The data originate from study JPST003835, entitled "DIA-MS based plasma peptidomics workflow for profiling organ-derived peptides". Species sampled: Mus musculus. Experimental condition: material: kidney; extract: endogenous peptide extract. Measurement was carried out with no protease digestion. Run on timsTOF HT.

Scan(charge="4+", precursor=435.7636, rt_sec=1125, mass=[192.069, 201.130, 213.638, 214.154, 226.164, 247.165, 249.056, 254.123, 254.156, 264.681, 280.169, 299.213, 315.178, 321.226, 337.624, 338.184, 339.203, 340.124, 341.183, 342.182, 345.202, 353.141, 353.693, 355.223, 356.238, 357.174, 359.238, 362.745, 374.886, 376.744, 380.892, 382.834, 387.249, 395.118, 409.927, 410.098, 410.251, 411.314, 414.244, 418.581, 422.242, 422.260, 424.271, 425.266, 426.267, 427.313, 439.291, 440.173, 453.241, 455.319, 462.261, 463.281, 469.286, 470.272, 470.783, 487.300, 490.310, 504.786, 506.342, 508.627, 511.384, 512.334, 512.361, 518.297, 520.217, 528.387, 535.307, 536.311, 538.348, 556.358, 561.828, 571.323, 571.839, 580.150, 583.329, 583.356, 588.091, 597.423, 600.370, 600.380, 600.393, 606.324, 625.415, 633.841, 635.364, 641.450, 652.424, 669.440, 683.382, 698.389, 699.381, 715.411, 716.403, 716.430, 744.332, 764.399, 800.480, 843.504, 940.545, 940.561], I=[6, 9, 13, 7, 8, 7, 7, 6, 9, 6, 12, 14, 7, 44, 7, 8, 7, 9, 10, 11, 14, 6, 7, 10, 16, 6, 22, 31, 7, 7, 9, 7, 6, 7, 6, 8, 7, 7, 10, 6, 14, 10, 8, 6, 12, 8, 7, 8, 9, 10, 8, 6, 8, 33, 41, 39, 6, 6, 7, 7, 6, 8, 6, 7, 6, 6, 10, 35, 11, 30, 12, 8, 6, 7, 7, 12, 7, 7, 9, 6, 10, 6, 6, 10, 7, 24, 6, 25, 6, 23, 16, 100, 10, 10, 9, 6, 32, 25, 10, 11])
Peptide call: AKRVTIMPKDIQLAR [high, 99%]
Elemental formula: C76H138N24O20S; Theoretical neutral mass: 1739.0240 Da; Precursor mass error: +0.7 ppm; Explained intensity: 45%; Bonds covered: 9 of 14
Fragment matches: 341.183 = internal-PKD; 356.238 = b_3; 359.238 = y_3; 380.892 = b_10+++; 418.581 = b_11+++; 422.260 = y_7++; 469.286 = y_4-H2O; 470.272 = y_4-NH3; 470.783 = y_8++; 487.300 = y_4; 536.311 = y_9++; 538.348 = b_5-H2O; 556.358 = b_5; 561.828 = b_10-H2O++; 583.356 = y_5-NH3; 600.380 = y_5; 641.450 = a_6; 652.424 = b_6-NH3; 669.440 = b_6; 698.389 = y_6-NH3; 715.411 = y_6; 800.480 = b_7; 843.504 = y_7; 940.561 = y_8